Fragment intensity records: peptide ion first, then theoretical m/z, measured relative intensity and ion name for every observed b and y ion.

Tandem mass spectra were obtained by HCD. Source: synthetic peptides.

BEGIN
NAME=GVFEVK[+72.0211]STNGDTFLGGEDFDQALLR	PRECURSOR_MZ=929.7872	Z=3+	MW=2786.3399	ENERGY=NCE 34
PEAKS
picco 157.097 int. 5 = b2+
picco 175.119 int. 34 = y1+
picco 288.203 int. 16 = y2+
picco 304.166 int. 8 = b3+
picco 401.287 int. 10 = y3+
picco 433.208 int. 15 = b4+
picco 472.324 int. 15 = y4+
picco 532.277 int. 11 = b5+
picco 600.383 int. 31 = y5+
picco 715.410 int. 22 = y6+
picco 732.393 int. 9 = b6+
picco 819.425 int. 2 = b7+
picco 862.478 int. 31 = y7+
picco 977.505 int. 40 = y8+
picco 1106.548 int. 10 = y9+
picco 1163.569 int. 30 = y10+
picco 1220.591 int. 100 = y11+
picco 1333.675 int. 20 = y12+
picco 1480.743 int. 4 = y13+
END

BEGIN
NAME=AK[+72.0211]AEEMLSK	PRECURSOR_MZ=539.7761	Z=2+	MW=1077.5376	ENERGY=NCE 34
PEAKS
picco 147.113 int. 20 = y1+
picco 234.145 int. 25 = y2+
picco 272.160 int. 17 = b2+
picco 301.145 int. 1 = b5++
picco 343.198 int. 9 = b3+
picco 347.229 int. 16 = y3+
picco 472.240 int. 1 = b4+
picco 478.269 int. 12 = y4+
picco 504.258 int. 13 = y8++
picco 601.283 int. 1 = b5+
picco 607.312 int. 13 = y5+
picco 732.323 int. 1 = b6+
picco 736.355 int. 26 = y6+
picco 807.392 int. 100 = y7+
picco 1007.508 int. 4 = y8+
END

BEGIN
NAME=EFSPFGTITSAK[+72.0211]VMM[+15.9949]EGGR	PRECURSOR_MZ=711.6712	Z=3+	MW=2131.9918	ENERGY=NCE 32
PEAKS
picco 175.119 int. 29 = y1+
picco 277.118 int. 10 = b2+
picco 289.162 int. 14 = y3+
picco 348.644 int. 10 = y6++
picco 364.150 int. 10 = b3+
picco 398.178 int. 7 = y7++
picco 418.204 int. 34 = y4+
picco 461.203 int. 18 = b4+
picco 498.236 int. 14 = y8++
picco 565.240 int. 32 = y5+
picco 577.271 int. 4 = y10++
picco 608.271 int. 12 = b5+
picco 684.336 int. 26 = y12++
picco 696.280 int. 100 = y6+
picco 795.349 int. 48 = y7+
picco 836.905 int. 2 = y15++
picco 879.425 int. 42 = b8+
picco 979.947 int. 6 = b18++
picco 995.465 int. 2 = y8+
picco 1066.502 int. 2 = y9+
picco 1067.504 int. 6 = b10+
picco 1138.542 int. 5 = b11+
picco 1153.534 int. 26 = y10+
picco 1254.582 int. 4 = y11+
picco 1367.666 int. 2 = y12+
picco 1525.735 int. 6 = y14+
END

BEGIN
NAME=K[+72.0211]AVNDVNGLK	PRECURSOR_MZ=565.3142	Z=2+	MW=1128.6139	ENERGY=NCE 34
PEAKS
picco 147.113 int. 20 = y1+
picco 260.197 int. 4 = y2+
picco 272.160 int. 49 = b2+
picco 317.218 int. 16 = y3+
picco 371.229 int. 33 = b3+
picco 431.261 int. 27 = y4+
picco 435.719 int. 1 = b8++
picco 485.272 int. 2 = b4+
picco 530.330 int. 20 = y5+
picco 600.299 int. 6 = b5+
picco 645.357 int. 17 = y6+
picco 699.367 int. 2 = b6+
picco 759.400 int. 58 = y7+
picco 858.468 int. 100 = y8+
picco 870.432 int. 3 = b8+
picco 929.505 int. 58 = y9+
END

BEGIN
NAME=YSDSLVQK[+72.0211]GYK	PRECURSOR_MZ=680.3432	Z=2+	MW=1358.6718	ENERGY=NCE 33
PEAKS
picco 147.113 int. 100 = y1+
picco 251.103 int. 48 = b2+
picco 310.176 int. 14 = y2+
picco 348.190 int. 23 = y5++
picco 366.130 int. 18 = b3+
picco 367.198 int. 51 = y3+
picco 453.162 int. 12 = b4+
picco 567.314 int. 62 = y4+
picco 607.290 int. 8 = b10++
picco 695.372 int. 52 = y5+
picco 794.441 int. 79 = y6+
picco 907.525 int. 22 = y7+
picco 994.557 int. 28 = y8+
picco 1109.584 int. 26 = y9+
picco 1196.616 int. 14 = y10+
END

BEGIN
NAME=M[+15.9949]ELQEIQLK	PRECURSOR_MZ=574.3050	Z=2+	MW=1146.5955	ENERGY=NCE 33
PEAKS
picco 147.113 int. 82 = y1+
picco 260.197 int. 51 = y2+
picco 277.085 int. 84 = b2+
picco 379.724 int. 1 = y6++
picco 388.255 int. 43 = y3+
picco 390.169 int. 68 = b3+
picco 436.266 int. 3 = y7++
picco 501.340 int. 51 = y4+
picco 518.228 int. 9 = b4+
picco 630.382 int. 67 = y5+
picco 647.271 int. 16 = b5+
picco 758.441 int. 93 = y6+
picco 760.355 int. 6 = b6+
picco 871.525 int. 100 = y7+
picco 1000.567 int. 18 = y8+
picco 1001.497 int. 3 = b8+
END

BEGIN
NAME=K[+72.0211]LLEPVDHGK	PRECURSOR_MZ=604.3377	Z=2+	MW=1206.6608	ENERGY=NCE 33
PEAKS
picco 147.113 int. 9 = y1+
picco 204.134 int. 10 = y2+
picco 314.207 int. 56 = b2+
picco 326.674 int. 3 = y6++
picco 341.193 int. 38 = y3+
picco 427.292 int. 37 = b3+
picco 456.220 int. 15 = y4+
picco 504.280 int. 1 = y9++
picco 555.289 int. 3 = y5+
picco 556.334 int. 7 = b4+
picco 652.341 int. 100 = y6+
picco 781.384 int. 23 = y7+
picco 894.468 int. 85 = y8+
picco 1004.541 int. 1 = b8+
picco 1007.552 int. 24 = y9+
picco 1061.563 int. 1 = b9+
END

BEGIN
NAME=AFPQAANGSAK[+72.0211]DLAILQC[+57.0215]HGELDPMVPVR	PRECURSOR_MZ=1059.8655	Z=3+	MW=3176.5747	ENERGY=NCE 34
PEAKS
picco 175.119 int. 7 = y1+
picco 219.113 int. 1 = b2+
picco 371.240 int. 22 = y3+
picco 444.224 int. 3 = b4+
picco 470.309 int. 3 = y4+
picco 515.261 int. 3 = b5+
picco 586.298 int. 2 = b6+
picco 625.322 int. 4 = y11++
picco 698.402 int. 100 = y6+
picco 813.429 int. 5 = y7+
picco 926.513 int. 3 = y8+
picco 1055.555 int. 3 = y9+
picco 1112.577 int. 15 = y10+
picco 1239.628 int. 1 = y22++
picco 1249.636 int. 11 = y11+
picco 1452.705 int. 1 = b27++
END

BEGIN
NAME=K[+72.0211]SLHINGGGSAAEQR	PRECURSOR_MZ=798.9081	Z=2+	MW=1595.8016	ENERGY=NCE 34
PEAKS
picco 175.119 int. 12 = y1+
picco 288.155 int. 9 = b2+
picco 303.178 int. 22 = y2+
picco 401.239 int. 11 = b3+
picco 432.220 int. 4 = y3+
picco 503.257 int. 5 = y4+
picco 538.298 int. 47 = b4+
picco 598.792 int. 34 = y12++
picco 651.382 int. 17 = b5+
picco 655.334 int. 4 = y13++
picco 661.326 int. 3 = y6+
picco 698.850 int. 7 = y14++
picco 718.348 int. 6 = y7+
picco 765.425 int. 6 = b6+
picco 775.369 int. 11 = y8+
picco 832.391 int. 30 = y9+
picco 946.434 int. 100 = y10+
picco 1059.518 int. 63 = y11+
picco 1094.559 int. 3 = b11+
picco 1165.596 int. 3 = b12+
picco 1196.577 int. 17 = y12+
picco 1294.639 int. 6 = b13+
picco 1309.661 int. 6 = y13+
END

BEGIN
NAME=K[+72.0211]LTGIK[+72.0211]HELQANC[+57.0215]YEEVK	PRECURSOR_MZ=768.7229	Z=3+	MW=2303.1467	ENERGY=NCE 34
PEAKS
picco 147.113 int. 55 = y1+
picco 246.181 int. 69 = y2+
picco 314.207 int. 100 = b2+
picco 375.224 int. 32 = y3+
picco 415.255 int. 68 = b3+
picco 461.771 int. 12 = b7++
picco 472.277 int. 39 = b4+
picco 504.266 int. 34 = y4+
picco 526.293 int. 17 = b8++
picco 585.361 int. 9 = b5+
picco 646.864 int. 9 = b10++
picco 667.330 int. 34 = y5+
picco 691.816 int. 9 = y11++
picco 785.477 int. 5 = b6+
picco 922.536 int. 7 = b7+
picco 945.457 int. 8 = y15++
picco 1029.994 int. 6 = b16++
picco 1051.578 int. 26 = b8+
picco 1292.721 int. 13 = b10+
picco 1363.758 int. 5 = b11+
picco 1382.626 int. 7 = y11+
END

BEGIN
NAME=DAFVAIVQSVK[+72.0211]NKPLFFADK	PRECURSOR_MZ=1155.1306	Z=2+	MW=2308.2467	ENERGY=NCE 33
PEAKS
picco 147.113 int. 8 = y1+
picco 187.071 int. 17 = b2+
picco 262.140 int. 14 = y2+
picco 333.177 int. 16 = y3+
picco 334.140 int. 100 = b3+
picco 433.208 int. 60 = b4+
picco 480.245 int. 22 = y4+
picco 504.245 int. 86 = b5+
picco 617.329 int. 31 = b6+
picco 627.314 int. 16 = y5+
picco 640.356 int. 1 = y10++
picco 689.890 int. 1 = y11++
picco 716.398 int. 7 = b7+
picco 733.406 int. 3 = y12++
picco 740.398 int. 5 = y6+
picco 797.435 int. 1 = y13++
picco 837.451 int. 73 = y7+
picco 844.456 int. 1 = b8+
picco 846.970 int. 3 = y14++
picco 903.512 int. 1 = y15++
picco 931.488 int. 2 = b9+
picco 939.030 int. 1 = y16++
picco 965.545 int. 17 = y8+
picco 1079.588 int. 16 = y9+
picco 1097.617 int. 2 = y19++
picco 1279.704 int. 21 = y10+
picco 1378.773 int. 9 = y11+
picco 1465.805 int. 20 = y12+
picco 1593.864 int. 11 = y13+
picco 1692.932 int. 15 = y14+
picco 1806.016 int. 4 = y15+
picco 1877.053 int. 4 = y16+
picco 1977.084 int. 1 = b17+
END

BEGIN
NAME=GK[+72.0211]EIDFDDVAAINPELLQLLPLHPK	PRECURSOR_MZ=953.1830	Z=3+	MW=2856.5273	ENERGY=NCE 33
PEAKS
picco 147.113 int. 19 = y1+
picco 244.166 int. 25 = y2+
picco 258.145 int. 100 = b2+
picco 381.224 int. 13 = y3+
picco 387.187 int. 94 = b3+
picco 500.271 int. 10 = b4+
picco 546.248 int. 10 = b9++
picco 581.767 int. 9 = b10++
picco 591.361 int. 81 = y5+
picco 704.445 int. 31 = y6+
picco 817.529 int. 23 = y7+
picco 945.588 int. 15 = y8+
picco 992.421 int. 11 = b8+
picco 1058.672 int. 25 = y9+
picco 1171.756 int. 15 = y10+
picco 1397.851 int. 81 = y12+
picco 1511.894 int. 39 = y13+
picco 1624.979 int. 10 = y14+
END